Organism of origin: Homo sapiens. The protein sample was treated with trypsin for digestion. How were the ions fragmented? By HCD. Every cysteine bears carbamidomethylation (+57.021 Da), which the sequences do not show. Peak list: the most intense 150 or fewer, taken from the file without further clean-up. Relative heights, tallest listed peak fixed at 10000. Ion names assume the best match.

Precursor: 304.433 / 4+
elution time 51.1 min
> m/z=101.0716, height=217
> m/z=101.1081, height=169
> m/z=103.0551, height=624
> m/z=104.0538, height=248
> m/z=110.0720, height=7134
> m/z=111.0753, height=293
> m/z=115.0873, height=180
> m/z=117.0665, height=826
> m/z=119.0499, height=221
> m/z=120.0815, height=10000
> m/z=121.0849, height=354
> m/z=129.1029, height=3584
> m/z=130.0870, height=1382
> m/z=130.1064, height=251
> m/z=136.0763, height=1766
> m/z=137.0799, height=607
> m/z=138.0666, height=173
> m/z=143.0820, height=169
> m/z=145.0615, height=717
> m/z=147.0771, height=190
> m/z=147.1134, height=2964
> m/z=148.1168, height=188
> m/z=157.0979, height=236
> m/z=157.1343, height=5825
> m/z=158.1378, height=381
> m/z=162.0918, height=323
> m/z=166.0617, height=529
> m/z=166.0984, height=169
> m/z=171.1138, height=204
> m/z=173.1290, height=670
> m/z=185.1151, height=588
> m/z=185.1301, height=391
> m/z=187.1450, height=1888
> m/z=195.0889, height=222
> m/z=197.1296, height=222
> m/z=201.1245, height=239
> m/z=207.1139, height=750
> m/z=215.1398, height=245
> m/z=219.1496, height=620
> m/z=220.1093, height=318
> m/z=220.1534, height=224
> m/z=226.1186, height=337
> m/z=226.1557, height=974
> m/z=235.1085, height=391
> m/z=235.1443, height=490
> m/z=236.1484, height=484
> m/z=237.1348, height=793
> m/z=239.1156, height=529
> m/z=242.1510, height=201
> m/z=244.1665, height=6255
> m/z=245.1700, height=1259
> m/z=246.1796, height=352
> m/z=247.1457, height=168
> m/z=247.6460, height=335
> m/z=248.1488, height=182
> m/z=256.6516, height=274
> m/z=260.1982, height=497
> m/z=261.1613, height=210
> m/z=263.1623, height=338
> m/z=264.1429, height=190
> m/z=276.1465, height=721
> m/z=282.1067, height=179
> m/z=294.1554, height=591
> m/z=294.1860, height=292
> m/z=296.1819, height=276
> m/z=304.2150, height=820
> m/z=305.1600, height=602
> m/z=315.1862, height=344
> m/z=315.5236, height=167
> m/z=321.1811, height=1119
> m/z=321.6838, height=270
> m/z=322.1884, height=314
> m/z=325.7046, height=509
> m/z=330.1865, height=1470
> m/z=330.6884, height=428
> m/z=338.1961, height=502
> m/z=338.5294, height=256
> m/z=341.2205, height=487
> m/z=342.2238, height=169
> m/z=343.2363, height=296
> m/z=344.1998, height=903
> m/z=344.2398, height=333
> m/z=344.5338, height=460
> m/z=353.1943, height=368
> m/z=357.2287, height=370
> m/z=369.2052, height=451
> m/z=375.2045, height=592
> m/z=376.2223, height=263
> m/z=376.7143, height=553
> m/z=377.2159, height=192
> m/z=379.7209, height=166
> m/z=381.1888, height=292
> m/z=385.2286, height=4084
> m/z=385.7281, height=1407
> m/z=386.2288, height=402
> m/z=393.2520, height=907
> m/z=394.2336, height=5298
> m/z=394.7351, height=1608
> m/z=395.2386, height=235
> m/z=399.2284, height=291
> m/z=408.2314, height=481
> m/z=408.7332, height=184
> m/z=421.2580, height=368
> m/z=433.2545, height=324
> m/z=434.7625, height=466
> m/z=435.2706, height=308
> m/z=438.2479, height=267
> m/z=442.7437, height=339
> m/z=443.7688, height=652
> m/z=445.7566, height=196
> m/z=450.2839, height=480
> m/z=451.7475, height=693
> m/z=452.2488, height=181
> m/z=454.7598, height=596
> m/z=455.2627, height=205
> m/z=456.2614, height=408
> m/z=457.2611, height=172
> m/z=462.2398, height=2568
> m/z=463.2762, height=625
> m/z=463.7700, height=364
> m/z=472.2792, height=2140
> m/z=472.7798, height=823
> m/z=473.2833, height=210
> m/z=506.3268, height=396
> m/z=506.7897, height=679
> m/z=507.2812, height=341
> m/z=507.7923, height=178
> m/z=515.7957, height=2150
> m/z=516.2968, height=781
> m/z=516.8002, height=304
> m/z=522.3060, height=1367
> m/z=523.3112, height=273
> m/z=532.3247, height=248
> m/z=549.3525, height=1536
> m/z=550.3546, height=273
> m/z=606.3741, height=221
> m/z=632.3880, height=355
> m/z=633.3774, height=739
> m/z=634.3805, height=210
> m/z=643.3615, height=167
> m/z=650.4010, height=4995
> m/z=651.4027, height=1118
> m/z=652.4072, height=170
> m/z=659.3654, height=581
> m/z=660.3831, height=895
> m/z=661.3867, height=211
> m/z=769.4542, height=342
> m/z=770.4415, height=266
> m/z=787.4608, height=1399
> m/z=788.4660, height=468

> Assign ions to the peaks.
120.08 [imm. F]; 110.07 [imm. H]; 244.17 [a3]; 157.13 [a2]; 394.23 [y6++]; 650.40 [y5]; 385.23 [y6-H2O++]; 129.10 [y1-H2O]; 147.11 [y1]; 515.80 [y9++]; 472.28 [y8++]; 394.74 [y6++ isotope]; 549.35 [y4]; 385.73 [y6-H2O++ isotope]; 787.46 [y6]; 130.09 [y1-NH3]; 245.17 [a3 isotope]; 651.40 [y5 isotope]; 344.20 [y9+++]; 117.07 [internal-SG-CO]; 472.78 [y8++ isotope]; 237.13 [internal-VH]; 516.30 [y9++ isotope]; 633.38 [y5-NH3]; 145.06 [internal-SG]; 506.79 [y9-H2O++]; 173.13 [internal-IS-CO]; 443.77 [y7++]; 463.28 [y8-H2O++]; 294.16 [internal-GVH]; 239.12 [internal-HT]; 325.70 [y5++]; 450.28 [y3]; 788.47 [y6 isotope]; 434.76 [y7-H2O++]; 344.53 [y9+++ isotope]; 386.23 [y6-H2O++ 2nd isotope]; 185.13 [b2]; 158.14 [a2 isotope]; 357.23 [internal-TVR]; 463.77 [y8-NH3++]; 632.39 [y5-H2O]; 121.08 [imm. F isotope]; 315.19 [y8+++]; 769.45 [y6-H2O]; 507.28 [y9-NH3++]; 433.25 [y3-NH3]; 516.80 [y9++ 2nd isotope]; 111.08 [imm. H isotope]; 381.19 [internal-SGVH]; 294.19 [y2]; 296.18 [y7+++]; 550.35 [y4 isotope]; 770.44 [y6-NH3]; 130.11 [y1-H2O isotope]; 532.32 [y4-NH3]; 201.12 [internal-IS]; 157.10 [internal-GV]; 395.24 [y6++ 2nd isotope]; 634.38 [y5-NH3 isotope]; 473.28 [y8++ 2nd isotope]; 148.12 [y1 isotope]; 652.41 [y5 2nd isotope]; 101.11 [imm. K]; 315.52 [y8+++ isotope]

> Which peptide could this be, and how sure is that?
AISGVHTVRFK (very high, 99%)

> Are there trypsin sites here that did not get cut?
The missed-cleavage count is 1, with no cut after R9.